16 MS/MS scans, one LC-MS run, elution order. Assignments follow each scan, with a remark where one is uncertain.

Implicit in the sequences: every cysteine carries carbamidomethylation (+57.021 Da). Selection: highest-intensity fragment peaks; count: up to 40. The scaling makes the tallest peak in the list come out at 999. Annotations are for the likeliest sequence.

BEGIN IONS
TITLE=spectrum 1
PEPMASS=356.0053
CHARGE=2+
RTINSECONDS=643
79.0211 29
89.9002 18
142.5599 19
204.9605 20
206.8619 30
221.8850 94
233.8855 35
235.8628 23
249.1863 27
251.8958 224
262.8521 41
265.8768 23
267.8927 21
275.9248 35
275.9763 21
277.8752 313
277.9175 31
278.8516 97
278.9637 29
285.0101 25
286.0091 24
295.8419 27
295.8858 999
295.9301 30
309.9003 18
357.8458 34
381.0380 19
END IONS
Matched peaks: none made
Best hit: no peptide assigned

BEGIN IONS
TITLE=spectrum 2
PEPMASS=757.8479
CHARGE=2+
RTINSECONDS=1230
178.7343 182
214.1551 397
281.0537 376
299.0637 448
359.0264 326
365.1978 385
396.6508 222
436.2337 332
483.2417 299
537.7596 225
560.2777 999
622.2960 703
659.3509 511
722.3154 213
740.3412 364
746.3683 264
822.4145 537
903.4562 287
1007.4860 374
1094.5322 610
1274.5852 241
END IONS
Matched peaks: none made
Best hit: no peptide assigned

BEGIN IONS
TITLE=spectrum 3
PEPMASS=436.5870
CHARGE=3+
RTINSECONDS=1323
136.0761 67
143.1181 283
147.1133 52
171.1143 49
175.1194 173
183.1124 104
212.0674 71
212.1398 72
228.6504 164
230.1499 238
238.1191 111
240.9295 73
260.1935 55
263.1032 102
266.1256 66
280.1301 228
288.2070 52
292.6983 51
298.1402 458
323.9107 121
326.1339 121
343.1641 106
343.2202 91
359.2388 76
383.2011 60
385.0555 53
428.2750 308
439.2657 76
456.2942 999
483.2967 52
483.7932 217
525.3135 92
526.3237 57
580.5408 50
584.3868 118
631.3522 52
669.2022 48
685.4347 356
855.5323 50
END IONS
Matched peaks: 175.1194 -> y1, 228.6504 -> y4^2+, 288.2070 -> y2, 292.6983 -> y5^2+, 439.2657 -> y4-NH3, 456.2942 -> y4, 584.3868 -> y5
Best hit: APGESPKGKAPLR
Conf.: very weak, 25%

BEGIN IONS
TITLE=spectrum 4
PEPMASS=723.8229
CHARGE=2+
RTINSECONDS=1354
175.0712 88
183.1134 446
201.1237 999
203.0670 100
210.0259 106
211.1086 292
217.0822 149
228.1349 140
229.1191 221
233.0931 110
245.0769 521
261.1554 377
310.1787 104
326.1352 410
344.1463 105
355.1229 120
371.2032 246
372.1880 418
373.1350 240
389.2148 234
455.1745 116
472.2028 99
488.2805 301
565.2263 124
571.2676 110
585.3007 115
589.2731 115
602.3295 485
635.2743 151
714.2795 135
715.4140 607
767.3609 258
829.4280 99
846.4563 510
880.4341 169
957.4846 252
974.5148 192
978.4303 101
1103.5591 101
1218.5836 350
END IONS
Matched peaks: none made
Best hit: no peptide assigned

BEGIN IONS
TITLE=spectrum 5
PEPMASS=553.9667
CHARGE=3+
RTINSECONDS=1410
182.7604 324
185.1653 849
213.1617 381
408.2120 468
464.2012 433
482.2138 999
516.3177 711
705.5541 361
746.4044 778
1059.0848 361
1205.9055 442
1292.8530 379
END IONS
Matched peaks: 185.1653 -> a2, 213.1617 -> b2, 408.2120 -> b7^2+, 516.3177 -> y4, 746.4044 -> y6
Best hit: IVEKEESVTEEIVR
Conf.: strong, 90%
Elemental formula: C71H122N18O27
Order not fixed by the main ion series: I1-V2, E3-S7, T9-E10, E11-R14

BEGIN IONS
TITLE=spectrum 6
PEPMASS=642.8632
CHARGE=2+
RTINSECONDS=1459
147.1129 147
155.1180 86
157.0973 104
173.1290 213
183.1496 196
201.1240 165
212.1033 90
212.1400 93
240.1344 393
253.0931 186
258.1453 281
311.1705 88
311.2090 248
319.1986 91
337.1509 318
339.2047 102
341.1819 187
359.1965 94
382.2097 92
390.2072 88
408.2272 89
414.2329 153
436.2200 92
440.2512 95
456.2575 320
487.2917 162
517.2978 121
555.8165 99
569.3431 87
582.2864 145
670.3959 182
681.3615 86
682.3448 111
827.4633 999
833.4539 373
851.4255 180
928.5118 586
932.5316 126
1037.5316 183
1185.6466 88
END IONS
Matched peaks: none made
Best hit: no peptide assigned

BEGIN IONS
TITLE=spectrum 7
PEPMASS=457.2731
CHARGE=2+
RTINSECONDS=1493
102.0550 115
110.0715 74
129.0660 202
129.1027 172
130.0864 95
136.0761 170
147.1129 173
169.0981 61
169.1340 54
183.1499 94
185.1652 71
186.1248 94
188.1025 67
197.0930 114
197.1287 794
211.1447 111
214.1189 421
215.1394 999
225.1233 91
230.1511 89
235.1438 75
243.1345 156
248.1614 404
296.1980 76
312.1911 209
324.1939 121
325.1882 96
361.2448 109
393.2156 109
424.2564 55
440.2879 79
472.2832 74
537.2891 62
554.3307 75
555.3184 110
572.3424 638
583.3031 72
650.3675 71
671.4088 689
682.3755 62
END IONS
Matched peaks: 102.0550 -> a1, 129.1027 -> y1-H2O, 130.0864 -> y1-NH3, 147.1129 -> y1, 183.1499 -> int PL-CO, 186.1248 -> int VN-CO, 211.1447 -> int PL, 214.1189 -> int VN, 215.1394 -> a2, 225.1233 -> b2-H2O, 230.1511 -> y2-H2O, 243.1345 -> b2, 248.1614 -> y2, 312.1911 -> int PLT, 324.1939 -> b3-H2O, 325.1882 -> int NPL, 361.2448 -> y3, 424.2564 -> int IVNP, 440.2879 -> y4-H2O, 554.3307 -> y5-H2O, 555.3184 -> y5-NH3, 572.3424 -> y5, 671.4088 -> y6
Best hit: EIVNPLTK
Conf.: strong, 85%
Elemental formula: C41H72N10O13
Order not fixed by the main ion series: E1-I2, N4-P5

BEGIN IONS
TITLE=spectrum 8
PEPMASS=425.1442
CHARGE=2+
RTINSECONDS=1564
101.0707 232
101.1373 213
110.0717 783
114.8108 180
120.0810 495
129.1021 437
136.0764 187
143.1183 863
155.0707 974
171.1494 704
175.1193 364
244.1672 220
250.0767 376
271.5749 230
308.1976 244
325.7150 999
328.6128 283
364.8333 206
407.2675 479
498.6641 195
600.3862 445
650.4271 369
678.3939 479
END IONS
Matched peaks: none made
Best hit: no reliable match

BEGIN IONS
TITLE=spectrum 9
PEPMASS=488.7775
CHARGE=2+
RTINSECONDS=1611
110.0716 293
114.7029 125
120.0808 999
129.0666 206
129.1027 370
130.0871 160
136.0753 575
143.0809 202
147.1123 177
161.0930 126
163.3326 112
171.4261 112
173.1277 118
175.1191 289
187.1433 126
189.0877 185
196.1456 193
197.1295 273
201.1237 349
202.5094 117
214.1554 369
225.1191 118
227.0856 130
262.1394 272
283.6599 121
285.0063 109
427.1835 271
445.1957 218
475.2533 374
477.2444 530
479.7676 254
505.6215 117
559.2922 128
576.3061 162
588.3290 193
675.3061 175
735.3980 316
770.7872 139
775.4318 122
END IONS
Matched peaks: 120.0808 -> imm. F, 129.1027 -> y1-H2O, 130.0871 -> y1-NH3, 147.1123 -> y1, 214.1554 -> a2, 225.1191 -> b2-NH3, 262.1394 -> y2, 475.2533 -> y5, 479.7676 -> p-H2O^2+, 588.3290 -> y6, 735.3980 -> y7
Best hit: QIFLGGVDK
Conf.: strong, 90%
Elemental formula: C45H73N11O13
Order not fixed by the main ion series: Q1-I2, G5-V7

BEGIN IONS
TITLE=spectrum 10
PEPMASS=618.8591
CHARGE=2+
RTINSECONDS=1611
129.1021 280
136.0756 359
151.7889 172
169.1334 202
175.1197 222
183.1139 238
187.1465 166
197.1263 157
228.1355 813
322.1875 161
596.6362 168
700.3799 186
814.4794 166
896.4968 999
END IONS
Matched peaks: 175.1197 -> y1, 228.1355 -> b2, 700.3799 -> y6, 896.4968 -> y8
Best hit: LNIPVSQVNPR
Conf.: strong, 90%
Elemental formula: C54H93N17O16
Order not fixed by the main ion series: L1-N2, P4-V5, S6-P10

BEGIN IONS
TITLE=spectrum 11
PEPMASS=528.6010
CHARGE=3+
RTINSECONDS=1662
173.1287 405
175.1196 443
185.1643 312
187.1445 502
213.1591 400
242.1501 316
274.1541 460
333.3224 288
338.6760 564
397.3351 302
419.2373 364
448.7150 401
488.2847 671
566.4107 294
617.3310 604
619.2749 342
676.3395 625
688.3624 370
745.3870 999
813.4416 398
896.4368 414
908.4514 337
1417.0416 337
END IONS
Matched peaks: 175.1196 -> y1, 242.1501 -> int AVA, 338.6760 -> y6^2+, 676.3395 -> y6, 745.3870 -> b8, 908.4514 -> b9
Best hit: GAVALADFYPFGAER
Conf.: weak, 60%

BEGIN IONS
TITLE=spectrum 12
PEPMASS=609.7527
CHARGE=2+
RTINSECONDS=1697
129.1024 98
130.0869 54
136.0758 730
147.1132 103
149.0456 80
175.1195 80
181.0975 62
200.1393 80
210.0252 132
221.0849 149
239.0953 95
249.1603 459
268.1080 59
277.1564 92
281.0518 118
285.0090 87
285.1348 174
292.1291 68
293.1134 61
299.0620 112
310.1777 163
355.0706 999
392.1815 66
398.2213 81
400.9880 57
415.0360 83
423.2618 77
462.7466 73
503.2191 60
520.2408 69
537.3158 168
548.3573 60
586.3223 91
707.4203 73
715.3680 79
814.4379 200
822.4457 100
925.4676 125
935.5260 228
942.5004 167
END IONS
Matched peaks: none made
Best hit: unknown

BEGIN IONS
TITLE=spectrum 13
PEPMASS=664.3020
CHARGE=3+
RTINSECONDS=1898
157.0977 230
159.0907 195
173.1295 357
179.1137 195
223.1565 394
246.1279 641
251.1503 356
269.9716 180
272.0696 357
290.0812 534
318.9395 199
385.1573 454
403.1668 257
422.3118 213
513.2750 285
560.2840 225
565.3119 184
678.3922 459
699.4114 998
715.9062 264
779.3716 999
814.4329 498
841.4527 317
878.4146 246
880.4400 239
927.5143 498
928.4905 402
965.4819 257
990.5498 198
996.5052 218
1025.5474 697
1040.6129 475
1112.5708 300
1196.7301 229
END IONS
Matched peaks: none made
Best hit: unidentified
Some peaks fit a peptide that may have been co-isolated: HLINADDVSPSYINLYR, 3+, precursor 664.01. Ions: 251.1503 -> b2, 565.3119 -> y4, 678.3922 -> y5, 779.3716 -> b7, 841.4527 -> y6, 928.4905 -> y7, 1025.5474 -> y8, 1112.5708 -> y9

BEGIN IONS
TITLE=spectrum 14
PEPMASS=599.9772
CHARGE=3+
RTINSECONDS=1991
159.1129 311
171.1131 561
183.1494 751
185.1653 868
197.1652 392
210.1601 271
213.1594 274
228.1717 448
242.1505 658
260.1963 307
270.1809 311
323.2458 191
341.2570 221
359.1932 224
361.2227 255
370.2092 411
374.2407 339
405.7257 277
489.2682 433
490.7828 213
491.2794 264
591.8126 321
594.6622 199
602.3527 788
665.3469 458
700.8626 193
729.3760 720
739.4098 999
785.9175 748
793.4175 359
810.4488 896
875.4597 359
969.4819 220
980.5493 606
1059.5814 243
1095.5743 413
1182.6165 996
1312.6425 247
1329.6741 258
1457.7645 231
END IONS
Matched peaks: none made
Best hit: not identified

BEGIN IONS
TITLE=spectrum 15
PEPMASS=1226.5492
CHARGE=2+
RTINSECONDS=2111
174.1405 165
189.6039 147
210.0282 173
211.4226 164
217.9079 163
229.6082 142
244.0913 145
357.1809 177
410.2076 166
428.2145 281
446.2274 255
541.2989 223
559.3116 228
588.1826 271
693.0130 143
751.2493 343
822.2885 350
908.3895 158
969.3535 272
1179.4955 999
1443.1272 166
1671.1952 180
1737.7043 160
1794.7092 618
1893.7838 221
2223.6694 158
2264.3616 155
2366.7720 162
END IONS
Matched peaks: none made
Best hit: unidentified

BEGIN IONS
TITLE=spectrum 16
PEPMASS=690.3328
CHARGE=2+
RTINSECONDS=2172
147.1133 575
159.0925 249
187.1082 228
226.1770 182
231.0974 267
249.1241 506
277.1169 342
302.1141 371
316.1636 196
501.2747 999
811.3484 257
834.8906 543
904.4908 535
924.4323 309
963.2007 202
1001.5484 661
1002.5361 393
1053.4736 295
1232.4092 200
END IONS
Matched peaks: none made
Best hit: no confident match

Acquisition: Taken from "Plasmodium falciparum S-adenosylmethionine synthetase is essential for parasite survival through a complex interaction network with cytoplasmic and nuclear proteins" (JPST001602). Conditions of this sample: organism: Plasmodium falciparum; strain: NF54; extract: streptavidin pull-down of biotinylated proteins; method: nanoLC-MS/MS Orbitrap Exploris 480 DDA positive mode. Protein digestion was performed with trypsin. Ion dissociation was performed by HCD.